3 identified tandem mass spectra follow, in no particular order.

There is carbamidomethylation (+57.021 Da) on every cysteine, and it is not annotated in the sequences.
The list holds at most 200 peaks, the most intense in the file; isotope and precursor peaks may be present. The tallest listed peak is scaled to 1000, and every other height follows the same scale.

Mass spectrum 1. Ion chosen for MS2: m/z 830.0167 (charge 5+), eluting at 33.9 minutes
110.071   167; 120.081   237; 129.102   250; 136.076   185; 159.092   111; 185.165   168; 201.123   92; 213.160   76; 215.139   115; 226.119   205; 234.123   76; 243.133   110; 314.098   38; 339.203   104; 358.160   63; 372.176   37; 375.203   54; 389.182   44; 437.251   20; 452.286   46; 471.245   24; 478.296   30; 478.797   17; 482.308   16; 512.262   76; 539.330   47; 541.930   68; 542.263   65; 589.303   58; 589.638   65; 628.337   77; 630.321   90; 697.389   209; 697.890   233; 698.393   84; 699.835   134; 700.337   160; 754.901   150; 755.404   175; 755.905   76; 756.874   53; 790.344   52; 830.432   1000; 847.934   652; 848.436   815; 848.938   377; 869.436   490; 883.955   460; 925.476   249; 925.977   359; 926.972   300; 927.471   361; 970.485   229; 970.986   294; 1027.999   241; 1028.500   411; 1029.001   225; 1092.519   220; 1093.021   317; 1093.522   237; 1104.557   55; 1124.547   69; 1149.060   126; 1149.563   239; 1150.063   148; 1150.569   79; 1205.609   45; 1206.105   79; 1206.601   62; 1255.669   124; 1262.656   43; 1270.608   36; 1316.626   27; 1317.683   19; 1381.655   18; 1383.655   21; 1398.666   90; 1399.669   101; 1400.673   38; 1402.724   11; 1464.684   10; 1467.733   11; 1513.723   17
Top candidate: NFLHLTDKDGEQPQILLEDSSAGEDSVHDRFIGPLPR, probability 90%
Fragment annotation: H immonium at 110.07 | F immonium at 120.08 | a2 at 234.12 | internal PQI at 339.20 | internal LED at 358.16 | b3 at 375.20 | internal PQIL at 452.29 | internal LLED at 471.25 | y8++ at 478.30 | y8++ M+1 at 478.80 | y4 at 482.31 | b4 at 512.26 | y5 at 539.33 | b14+++ at 541.93 | b14+++ M+1 at 542.26 | y16+++ at 589.30 | y16+++ M+1 at 589.64 | y12++ at 697.39 | y12++ M+1 at 697.89 | y12++ M+2 at 698.39 | b12++ at 699.84 | b12++ M+1 at 700.34 | y13++ at 754.90 | y13++ M+1 at 755.40 | y13++ M+2 at 755.91 | y15++ at 847.93 | y15++ M+1 at 848.44 | y15++ M+2 at 848.94 | b16++ at 925.48 | b16++ M+1 at 925.98 | y18++ at 970.49 | y18++ M+1 at 970.99 | y19++ at 1028.00 | y19++ M+1 at 1028.50 | y19++ M+2 at 1029.00 | y20++ at 1092.52 | y20++ M+1 at 1093.02 | y20++ M+2 at 1093.52 | b10-NH3 at 1124.55 | y21++ at 1149.06 | y21++ M+1 at 1149.56 | y21++ M+2 at 1150.06 | y21++ M+3 at 1150.57 | y22++ at 1205.61 | y22++ M+1 at 1206.11 | y22++ M+2 at 1206.60 | b11 at 1270.61 | b12 at 1398.67 | b12 M+1 at 1399.67 | b12 M+2 at 1400.67

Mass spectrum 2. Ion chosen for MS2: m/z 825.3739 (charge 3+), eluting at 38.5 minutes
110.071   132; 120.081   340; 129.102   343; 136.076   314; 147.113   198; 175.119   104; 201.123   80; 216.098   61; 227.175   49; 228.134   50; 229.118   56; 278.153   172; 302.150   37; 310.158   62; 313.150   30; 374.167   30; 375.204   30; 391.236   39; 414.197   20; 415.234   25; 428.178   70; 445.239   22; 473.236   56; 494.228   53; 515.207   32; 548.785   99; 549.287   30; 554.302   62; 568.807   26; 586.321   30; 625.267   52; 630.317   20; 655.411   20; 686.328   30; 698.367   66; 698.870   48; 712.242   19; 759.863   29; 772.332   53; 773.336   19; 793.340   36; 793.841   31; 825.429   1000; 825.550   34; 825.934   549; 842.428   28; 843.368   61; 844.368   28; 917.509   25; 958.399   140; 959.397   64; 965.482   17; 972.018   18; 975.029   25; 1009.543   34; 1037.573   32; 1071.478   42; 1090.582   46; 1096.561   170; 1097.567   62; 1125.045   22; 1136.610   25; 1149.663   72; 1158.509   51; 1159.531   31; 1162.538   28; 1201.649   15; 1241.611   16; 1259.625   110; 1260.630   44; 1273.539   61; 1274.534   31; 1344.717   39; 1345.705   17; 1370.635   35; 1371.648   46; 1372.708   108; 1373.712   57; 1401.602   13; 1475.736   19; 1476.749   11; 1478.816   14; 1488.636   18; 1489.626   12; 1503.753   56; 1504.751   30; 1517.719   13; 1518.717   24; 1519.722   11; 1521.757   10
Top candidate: ASSQVLSESPSQDSLDAFMSEMK, probability 99%
Fragment annotation: F immonium at 120.08 | y1-H2O at 129.10 | y1 at 147.11 | y2 at 278.15 | internal PSQ at 313.15 | b4 at 374.17 | internal PSQD at 428.18 | a5 at 445.24 | b5 at 473.24 | y4 at 494.23 | internal PSQDS at 515.21 | b6 at 586.32 | y5 at 625.27 | y6 at 772.33 | y6 M+1 at 773.34 | y14++ at 793.34 | y14++ M+1 at 793.84 | y7 at 843.37 | y7 M+1 at 844.37 | y8 at 958.40 | y8 M+1 at 959.40 | y9 at 1071.48 | y10 at 1158.51 | y11 at 1273.54 | y11 M+1 at 1274.53 | y12 at 1401.60 | y13 at 1488.64

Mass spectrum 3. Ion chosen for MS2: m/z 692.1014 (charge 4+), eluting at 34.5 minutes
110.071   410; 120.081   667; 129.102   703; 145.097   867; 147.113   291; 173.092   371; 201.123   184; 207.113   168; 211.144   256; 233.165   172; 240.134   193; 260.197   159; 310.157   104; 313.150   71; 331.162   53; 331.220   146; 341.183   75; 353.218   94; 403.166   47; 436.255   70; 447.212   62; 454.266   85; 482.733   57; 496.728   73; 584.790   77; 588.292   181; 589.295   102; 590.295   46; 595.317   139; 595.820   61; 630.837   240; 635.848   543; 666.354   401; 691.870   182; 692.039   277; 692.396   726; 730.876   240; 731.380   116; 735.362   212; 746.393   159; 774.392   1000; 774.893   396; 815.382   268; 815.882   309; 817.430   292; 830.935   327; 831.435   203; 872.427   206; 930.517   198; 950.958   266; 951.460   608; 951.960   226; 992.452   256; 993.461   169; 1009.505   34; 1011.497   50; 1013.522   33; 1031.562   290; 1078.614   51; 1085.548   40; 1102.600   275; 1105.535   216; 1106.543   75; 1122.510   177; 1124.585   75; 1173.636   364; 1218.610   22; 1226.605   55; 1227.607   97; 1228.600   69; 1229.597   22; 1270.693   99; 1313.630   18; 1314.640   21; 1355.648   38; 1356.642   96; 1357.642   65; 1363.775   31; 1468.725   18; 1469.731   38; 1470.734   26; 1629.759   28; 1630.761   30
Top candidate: FMDGDKNIAIISEAASSGISLQADRR, probability 90%
Fragment annotation: F immonium at 120.08 | y2 at 331.22 | b9++ at 496.73 | y11++ at 595.32 | y11++ M+1 at 595.82 | y12++ at 630.84 | y13++ at 666.35 | y14++ at 730.88 | y14++ M+1 at 731.38 | y15++ at 774.39 | y15++ M+1 at 774.89 | y16++ at 830.94 | y16++ M+1 at 831.44 | b9 at 992.45 | b9 M+1 at 993.46 | y10 at 1102.60 | b10 at 1105.54 | b10 M+1 at 1106.54 | b11 at 1218.61

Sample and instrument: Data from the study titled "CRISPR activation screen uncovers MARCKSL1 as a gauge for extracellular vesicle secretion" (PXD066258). The biological source of the sample is Homo sapiens. The study asks how cells balance plasma membrane budding and late endosome fusion in extracellular vesicle release, following up a CRISPRa screen that identified MARCKSL1 as a regulator of CD63 surface display. These runs are gel bands from TurboID proximity biotinylation pull-downs used to find MARCKSL1 interaction partners in human cells. Enzyme used for proteolysis: trypsin. Fragmentation type: HCD.